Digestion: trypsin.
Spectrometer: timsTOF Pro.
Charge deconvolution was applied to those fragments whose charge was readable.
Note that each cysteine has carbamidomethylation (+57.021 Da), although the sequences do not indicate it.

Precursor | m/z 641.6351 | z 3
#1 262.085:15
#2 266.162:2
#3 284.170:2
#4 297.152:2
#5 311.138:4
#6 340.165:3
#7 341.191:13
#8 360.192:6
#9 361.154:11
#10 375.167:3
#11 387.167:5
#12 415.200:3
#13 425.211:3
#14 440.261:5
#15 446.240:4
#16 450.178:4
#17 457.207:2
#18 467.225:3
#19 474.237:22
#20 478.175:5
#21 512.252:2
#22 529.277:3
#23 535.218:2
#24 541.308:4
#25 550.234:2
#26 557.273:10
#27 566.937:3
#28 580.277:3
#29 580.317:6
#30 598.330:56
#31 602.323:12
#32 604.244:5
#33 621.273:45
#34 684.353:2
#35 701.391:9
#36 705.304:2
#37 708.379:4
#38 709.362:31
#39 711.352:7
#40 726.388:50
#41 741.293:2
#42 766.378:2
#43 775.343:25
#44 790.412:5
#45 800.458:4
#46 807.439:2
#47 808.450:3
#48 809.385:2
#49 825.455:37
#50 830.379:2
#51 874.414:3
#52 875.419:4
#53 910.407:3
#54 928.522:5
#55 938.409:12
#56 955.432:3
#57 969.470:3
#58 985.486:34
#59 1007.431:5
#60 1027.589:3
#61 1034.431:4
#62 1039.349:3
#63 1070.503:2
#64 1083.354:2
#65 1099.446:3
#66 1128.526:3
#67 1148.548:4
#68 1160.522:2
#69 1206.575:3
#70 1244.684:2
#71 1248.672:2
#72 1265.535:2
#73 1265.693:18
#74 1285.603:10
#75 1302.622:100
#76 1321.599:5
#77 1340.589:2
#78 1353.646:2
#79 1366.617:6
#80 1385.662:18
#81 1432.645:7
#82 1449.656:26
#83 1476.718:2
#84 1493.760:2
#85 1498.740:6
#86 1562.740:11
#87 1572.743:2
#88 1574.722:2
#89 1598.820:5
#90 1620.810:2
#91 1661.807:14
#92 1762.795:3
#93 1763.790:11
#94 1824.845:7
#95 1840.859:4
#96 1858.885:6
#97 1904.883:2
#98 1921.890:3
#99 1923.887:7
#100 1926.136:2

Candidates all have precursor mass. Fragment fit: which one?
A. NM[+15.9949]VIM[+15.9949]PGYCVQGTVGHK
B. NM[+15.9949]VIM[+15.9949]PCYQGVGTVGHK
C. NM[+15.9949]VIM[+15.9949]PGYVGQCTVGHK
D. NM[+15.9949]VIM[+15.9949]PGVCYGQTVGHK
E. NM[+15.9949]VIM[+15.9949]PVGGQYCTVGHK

Final answer: A, NM[+15.9949]VIM[+15.9949]PGYCVQGTVGHK.

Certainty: confident, 99%
Assignments: b(2) 262.085, y(2)-18 266.162, y(2) 284.170, y(3) 341.191, int(M[+15.9949]VI) 360.192, b(3) 361.154, int(IM[+15.9949]PG) 415.200, y(4) 440.261, a(4) 446.240, b(4)-17 457.207, b(4) 474.237, int(PGYC) 478.175, y(5) 541.308, b(5)-64 557.273, y(6)-18 580.317, y(6) 598.330, b(5)-17 604.244, b(5) 621.273, int(PGYCVQ) 705.304, y(7)-18 708.379, y(7)-17 709.362, b(7)-64 711.352, y(7) 726.388, b(7) 775.343, y(8)-18 807.439, y(8) 825.455, b(8)-64 874.414, b(8) 938.409, y(9) 985.486, y(10) 1148.548, y(12)-17 1285.603, y(12) 1302.622, y(13)-64 1385.662, y(13) 1449.656, y(14)-64 1498.740, y(14) 1562.740, y(15) 1661.807